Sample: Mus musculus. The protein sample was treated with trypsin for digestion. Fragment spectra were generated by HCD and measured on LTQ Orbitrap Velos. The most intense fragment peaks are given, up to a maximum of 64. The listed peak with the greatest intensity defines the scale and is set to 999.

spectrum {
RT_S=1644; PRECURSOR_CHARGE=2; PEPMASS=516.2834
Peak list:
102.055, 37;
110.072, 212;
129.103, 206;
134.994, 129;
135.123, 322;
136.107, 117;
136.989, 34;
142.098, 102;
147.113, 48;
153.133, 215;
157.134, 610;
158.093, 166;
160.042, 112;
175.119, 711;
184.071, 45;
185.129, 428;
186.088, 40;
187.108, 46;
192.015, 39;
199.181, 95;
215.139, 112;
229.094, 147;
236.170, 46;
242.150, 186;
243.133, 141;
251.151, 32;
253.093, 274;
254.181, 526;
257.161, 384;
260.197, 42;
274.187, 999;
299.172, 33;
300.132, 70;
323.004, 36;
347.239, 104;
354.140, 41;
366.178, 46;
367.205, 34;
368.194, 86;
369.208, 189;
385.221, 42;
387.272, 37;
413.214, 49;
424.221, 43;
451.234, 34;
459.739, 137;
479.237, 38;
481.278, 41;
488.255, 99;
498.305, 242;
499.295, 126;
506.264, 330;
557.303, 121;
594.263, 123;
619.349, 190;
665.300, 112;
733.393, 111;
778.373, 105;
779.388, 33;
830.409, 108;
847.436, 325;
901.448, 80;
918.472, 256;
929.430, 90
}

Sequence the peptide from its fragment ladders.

In neutral form, the 2+ precursor at m/z 516.2834 has a mass of 1030.552 Da.

We read the y series from the C-terminus, starting from water plus a proton (19.018):
y1 153.133: +134.115 = K(+6.02)
y2 254.181: +101.048 = T
y3 369.208: +115.027 = D
y4 506.264: +137.056 = H
y5 619.349: +113.085 = L/I
y6 733.393: +114.044 = N
y7 847.436: +114.043 = N
y8 918.472: +71.036 = A
Intact peptide (MH+) less the final y ion: 113.09 = L/I

b ladder, starting at 1.007 for a proton, read from the N-terminus:
b2 185.129: +184.122 = a gap consistent with A + L/I
b3 299.172: +114.043 = N
b4 413.214: +114.042 = N

The matched sequence, LANNLHDTK[+6.0201], has a theoretical mass of 1030.550 Da. The mass differences alone cannot distinguish L from I.

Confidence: high
Assignments: y1 = 153.133, y2 = 254.181, y3 = 369.208, y4 = 506.264, y5 = 619.349, y6 = 733.393, y6++ = 367.205, y7 = 847.436, y7++ = 424.221, y8 = 918.472, y8++ = 459.739, b2 = 185.129, b3 = 299.172, b4 = 413.214, y1-H2O = 135.123, y1-NH3 = 136.107, y2-H2O = 236.170, y4-H2O = 488.255, y7-NH3 = 830.409, y8-NH3 = 901.448, a2 = 157.134, a4 = 385.221, internal-AN-CO = 158.093, internal-AN = 186.088, internal-NN = 229.094, internal-LH = 251.151, internal-HD = 253.093, internal-ANN = 300.132, internal-HDT = 354.140, internal-LHD = 366.178, internal-NNLH = 479.237, imm(H) = 110.072